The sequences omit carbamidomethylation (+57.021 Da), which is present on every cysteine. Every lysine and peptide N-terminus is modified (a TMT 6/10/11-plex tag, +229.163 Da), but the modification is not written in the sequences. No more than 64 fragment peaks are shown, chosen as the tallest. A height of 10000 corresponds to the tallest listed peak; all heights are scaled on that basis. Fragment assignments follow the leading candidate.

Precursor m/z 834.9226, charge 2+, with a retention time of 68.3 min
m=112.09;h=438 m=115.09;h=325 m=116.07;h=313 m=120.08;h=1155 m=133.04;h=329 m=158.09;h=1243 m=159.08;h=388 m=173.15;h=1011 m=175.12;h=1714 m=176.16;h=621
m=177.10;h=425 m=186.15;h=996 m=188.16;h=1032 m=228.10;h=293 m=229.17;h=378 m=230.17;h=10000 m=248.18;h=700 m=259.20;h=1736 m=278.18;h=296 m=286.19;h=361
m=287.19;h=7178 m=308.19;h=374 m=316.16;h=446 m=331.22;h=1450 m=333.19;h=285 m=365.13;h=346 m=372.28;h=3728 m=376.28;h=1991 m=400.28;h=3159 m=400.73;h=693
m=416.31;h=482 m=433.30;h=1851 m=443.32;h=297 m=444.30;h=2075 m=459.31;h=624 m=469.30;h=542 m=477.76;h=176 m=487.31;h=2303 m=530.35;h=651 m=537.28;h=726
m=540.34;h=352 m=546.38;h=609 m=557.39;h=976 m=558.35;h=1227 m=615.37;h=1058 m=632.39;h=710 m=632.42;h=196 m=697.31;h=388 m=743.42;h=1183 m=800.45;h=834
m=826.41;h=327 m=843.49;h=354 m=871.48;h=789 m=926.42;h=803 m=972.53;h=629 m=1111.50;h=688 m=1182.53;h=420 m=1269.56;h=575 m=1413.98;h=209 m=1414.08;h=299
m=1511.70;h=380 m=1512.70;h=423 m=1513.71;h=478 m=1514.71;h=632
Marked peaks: {"175.12": "y1 +R", "333.19": "y3 +GT", "537.28": "y5 +GF", "697.31": "y6 +C", "926.42": "y9 +GAT", "1111.50": "y11 +GQ", "1182.53": "y12 +A", "1269.56": "y13 +S", "287.19": "b1 +G", "400.28": "b2 +I", "487.31": "b3 +S", "558.35": "b4 +A", "615.37": "b5 +G", "743.42": "b6 +Q", "800.45": "b7 +G", "871.48": "b8 +A", "972.53": "b9 +T", "158.09": "y1-NH3", "316.16": "y3-NH3", "469.30": "b3-H2O", "540.34": "b4-H2O", "259.20": "a1", "372.28": "a2", "459.31": "a3", "530.35": "a4", "843.49": "a8", "826.41": "precursor-NH3++", "159.08": "internal SA", "365.13": "internal CGF", "112.09": "imm. R-NH3", "120.08": "imm. F", "133.04": "imm. C(cam)", "230.17": "tag ion"}
Candidate peptides: {"GISAGQGATCGFGTR": "99%"}
Mods: only the fixed ones
Calculated monoisotopic mass: 1667.8252 Da
Mass error: +3.2 ppm
Intensity explained: 69%
Bond coverage: 12 of 14
Observed mass: 1667.831 Da
Order not shown by the fragments: G11-F12, G13-T14

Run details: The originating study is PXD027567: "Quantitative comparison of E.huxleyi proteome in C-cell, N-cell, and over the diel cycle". Source organism: Emiliania huxleyi. Proteins were proteolysed with trypsin. Fragmentation: HCD; instrument: Q Exactive HF.